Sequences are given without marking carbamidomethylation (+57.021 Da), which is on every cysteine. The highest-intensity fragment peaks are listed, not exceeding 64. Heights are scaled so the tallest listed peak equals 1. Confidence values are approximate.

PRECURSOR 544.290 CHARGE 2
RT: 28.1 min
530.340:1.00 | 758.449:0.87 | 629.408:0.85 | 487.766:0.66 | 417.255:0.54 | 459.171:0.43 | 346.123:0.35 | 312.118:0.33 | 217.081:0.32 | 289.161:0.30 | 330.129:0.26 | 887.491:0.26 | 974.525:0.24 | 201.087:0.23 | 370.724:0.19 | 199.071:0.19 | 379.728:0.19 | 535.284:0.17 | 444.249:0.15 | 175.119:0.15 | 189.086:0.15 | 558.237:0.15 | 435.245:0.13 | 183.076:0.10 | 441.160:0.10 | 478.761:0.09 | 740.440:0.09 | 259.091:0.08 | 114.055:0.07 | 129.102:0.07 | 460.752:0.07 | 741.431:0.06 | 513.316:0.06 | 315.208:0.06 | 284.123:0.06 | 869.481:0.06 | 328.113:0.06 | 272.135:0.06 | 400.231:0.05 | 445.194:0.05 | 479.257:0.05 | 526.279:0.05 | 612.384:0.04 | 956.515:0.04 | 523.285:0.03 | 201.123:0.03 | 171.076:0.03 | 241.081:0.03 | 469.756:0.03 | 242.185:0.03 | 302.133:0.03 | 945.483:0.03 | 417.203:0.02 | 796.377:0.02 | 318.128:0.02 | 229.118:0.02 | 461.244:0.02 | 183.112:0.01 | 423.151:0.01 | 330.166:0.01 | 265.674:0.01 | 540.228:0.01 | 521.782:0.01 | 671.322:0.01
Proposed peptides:
#1 [Acetyl]-ASEEVLKNR (almost certain, 99%)
Mods: acetylation on the N-terminus | Calculated monoisotopic mass: 1086.5669 Da | Backbone bonds with an ion: 8 of 8 | From protein: Nuclear pore complex protein Nup50 (NUP50, Q9UKX7) | Position in protein: 30-38 | Protein's organism: Homo sapiens | Neutral mass: 1086.565 Da
Assignments: 175.119 = y1, 289.161 = y2, 417.255 = y3, 530.340 = y4, 265.674 = y4²⁺, 629.408 = y5, 315.208 = y5²⁺, 758.449 = y6, 379.728 = y6²⁺, 887.491 = y7, 444.249 = y7²⁺, 974.525 = y8, 487.766 = y8²⁺, 114.055 = b1, 201.087 = b2, 330.129 = b3, 459.171 = b4, 558.237 = b5, 671.322 = b6, 272.135 = y2-NH3, 400.231 = y3-NH3, 513.316 = y4-NH3, 612.384 = y5-NH3, 740.440 = y6-H2O, 741.431 = y6-NH3, 370.724 = y6-H2O²⁺, 869.481 = y7-H2O, 435.245 = y7-H2O²⁺, 956.515 = y8-H2O, 478.761 = y8-H2O²⁺, 479.257 = y8-NH3²⁺, 183.076 = b2-H2O, 312.118 = b3-H2O, 441.160 = b4-H2O, 540.228 = b5-H2O, 302.133 = a3, 535.284 = prec-H2O²⁺, 189.086 = SE-CO internal, 199.071 = SE-H2O internal, 201.123 = EV-CO internal, 217.081 = SE internal, 229.118 = EV internal, 241.081 = EE-H2O internal, 242.185 = LK internal, 259.091 = EE internal, 328.113 = SEE-H2O internal, 346.123 = SEE internal, 445.194 = SEEV internal

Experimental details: Organism: Homo sapiens. For these spectra the fragmentation method was HCD.